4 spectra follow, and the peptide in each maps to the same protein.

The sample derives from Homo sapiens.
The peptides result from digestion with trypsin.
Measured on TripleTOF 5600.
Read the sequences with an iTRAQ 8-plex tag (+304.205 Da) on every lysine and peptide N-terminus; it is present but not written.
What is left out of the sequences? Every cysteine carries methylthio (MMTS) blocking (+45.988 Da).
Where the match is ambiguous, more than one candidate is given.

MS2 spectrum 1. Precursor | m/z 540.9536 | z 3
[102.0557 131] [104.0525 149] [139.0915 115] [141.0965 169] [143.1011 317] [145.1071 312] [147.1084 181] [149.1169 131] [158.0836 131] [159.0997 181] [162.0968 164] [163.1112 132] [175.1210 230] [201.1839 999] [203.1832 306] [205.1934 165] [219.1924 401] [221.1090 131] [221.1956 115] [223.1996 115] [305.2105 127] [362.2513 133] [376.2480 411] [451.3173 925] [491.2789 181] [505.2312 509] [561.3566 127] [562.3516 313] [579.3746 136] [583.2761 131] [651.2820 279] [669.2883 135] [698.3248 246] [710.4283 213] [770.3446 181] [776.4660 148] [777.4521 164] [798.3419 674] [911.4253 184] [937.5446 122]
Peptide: ACGSEIMQK
Conf.: 99%
Interpreted peaks:
102.0557,imm. E
104.0525,imm. M
305.2105,tag ion
376.2480,b1
451.3173,y1
562.3516,y2-NH3
579.3746,y2
651.2820,b4-H2O
770.3446,a5
798.3419,b5
911.4253,b6

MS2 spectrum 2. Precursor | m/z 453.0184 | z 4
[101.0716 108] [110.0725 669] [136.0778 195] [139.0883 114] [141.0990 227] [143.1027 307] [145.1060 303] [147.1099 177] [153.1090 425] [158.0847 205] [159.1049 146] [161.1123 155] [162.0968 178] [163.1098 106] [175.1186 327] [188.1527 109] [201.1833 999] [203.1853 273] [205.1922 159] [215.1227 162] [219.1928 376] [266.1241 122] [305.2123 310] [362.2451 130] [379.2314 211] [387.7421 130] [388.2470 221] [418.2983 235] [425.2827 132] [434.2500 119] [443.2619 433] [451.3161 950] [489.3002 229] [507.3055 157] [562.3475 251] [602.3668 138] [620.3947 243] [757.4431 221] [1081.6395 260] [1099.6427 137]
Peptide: TTIHQLTMQK
Conf.: 99%
Interpreted peaks:
101.0716,imm. Q
110.0725,imm. H
305.2123,tag ion
379.2314,b4++
434.2500,b5-H2O++
443.2619,b5++
451.3161,y1
489.3002,b2-H2O
507.3055,b2
562.3475,y2-NH3
620.3947,b3
757.4431,b4
1081.6395,b7-H2O
1099.6427,b7

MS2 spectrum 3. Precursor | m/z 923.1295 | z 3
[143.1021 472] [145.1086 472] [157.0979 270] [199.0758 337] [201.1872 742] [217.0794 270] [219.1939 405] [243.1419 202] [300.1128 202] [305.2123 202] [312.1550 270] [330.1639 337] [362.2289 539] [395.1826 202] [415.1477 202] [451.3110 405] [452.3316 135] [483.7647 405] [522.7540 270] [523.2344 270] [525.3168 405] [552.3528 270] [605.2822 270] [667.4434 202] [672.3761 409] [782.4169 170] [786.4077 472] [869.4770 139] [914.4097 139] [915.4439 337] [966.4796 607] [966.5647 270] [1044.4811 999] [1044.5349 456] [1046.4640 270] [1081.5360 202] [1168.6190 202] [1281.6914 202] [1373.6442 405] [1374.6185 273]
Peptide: GYFNEELSEILSDPSDDTK
Conf.: 99%
Interpreted peaks:
305.2123,tag ion
312.1550,int(ELS-H2O)
330.1639,int(ELS)
362.2289,b1
451.3110,y1
483.7647,y6++
672.3761,b3
782.4169,y4
786.4077,b4
915.4439,b5
1044.4811,b6
1081.5360,y7
1373.6442,b9

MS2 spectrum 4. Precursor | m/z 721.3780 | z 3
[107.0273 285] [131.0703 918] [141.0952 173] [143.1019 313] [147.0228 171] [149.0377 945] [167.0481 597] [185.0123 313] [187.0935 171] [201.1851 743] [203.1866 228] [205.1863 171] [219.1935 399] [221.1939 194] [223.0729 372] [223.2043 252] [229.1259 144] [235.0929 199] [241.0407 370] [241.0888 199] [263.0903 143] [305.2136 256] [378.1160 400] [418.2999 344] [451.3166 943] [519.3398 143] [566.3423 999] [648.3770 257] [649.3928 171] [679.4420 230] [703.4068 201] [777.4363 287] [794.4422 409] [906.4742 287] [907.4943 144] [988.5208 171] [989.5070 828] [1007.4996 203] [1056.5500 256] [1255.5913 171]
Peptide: LTEEETVCLDLDK
Conf.: 99%
Interpreted peaks:
305.2136,tag ion
378.1160,int(CLD)
418.2999,b1
451.3166,y1
519.3398,b2
566.3423,y2
648.3770,b3
679.4420,y3
777.4363,b4
794.4422,y4
906.4742,b5
989.5070,b6-H2O
1056.5500,y6
1255.5913,b8

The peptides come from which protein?
Desmoplakin (DSP, P15924).